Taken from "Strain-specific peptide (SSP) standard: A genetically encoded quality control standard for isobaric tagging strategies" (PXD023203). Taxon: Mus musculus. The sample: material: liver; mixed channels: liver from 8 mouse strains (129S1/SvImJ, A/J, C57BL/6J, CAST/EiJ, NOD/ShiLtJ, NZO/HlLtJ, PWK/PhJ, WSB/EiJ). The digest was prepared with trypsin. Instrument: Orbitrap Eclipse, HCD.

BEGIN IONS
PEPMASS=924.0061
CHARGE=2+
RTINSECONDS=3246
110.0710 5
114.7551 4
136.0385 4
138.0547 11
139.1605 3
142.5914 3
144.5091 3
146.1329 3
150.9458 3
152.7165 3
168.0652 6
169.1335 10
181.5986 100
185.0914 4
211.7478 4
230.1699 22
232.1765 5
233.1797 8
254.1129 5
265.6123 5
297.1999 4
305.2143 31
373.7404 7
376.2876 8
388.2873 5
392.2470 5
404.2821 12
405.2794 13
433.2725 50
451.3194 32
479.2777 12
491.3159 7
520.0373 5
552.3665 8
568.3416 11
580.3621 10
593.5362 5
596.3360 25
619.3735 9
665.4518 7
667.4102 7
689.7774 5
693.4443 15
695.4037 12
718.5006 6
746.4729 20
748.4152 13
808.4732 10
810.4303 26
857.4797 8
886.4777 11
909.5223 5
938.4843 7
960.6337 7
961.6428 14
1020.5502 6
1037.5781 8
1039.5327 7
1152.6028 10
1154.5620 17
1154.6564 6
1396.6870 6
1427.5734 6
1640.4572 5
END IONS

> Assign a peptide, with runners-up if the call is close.
1) (+304.21)-QYVDQTDLEK(+304.21) (99%)

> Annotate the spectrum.
b1 433.2725, y1 451.3194, intact tag 305.2143, b4 810.4303, b2 596.3360, b7 1154.5620, y3 693.4443, a1 405.2794, b3 695.4037, a2 568.3416, y7 1152.6028, y2 580.3621, y4 808.4732, y6 1037.5781, a3 667.4102, b6 1039.5327, b5 938.4843, b9 1396.6870, y6-17 1020.5502, y5 909.5223

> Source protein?
Hydroxymethylglutaryl-CoA synthase, mitochondrial (Hmgcs2, P54869), residues 66 to 75.

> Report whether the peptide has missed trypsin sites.
None.

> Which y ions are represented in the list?
y1, y2, y3, y4, y5, y6 and y7.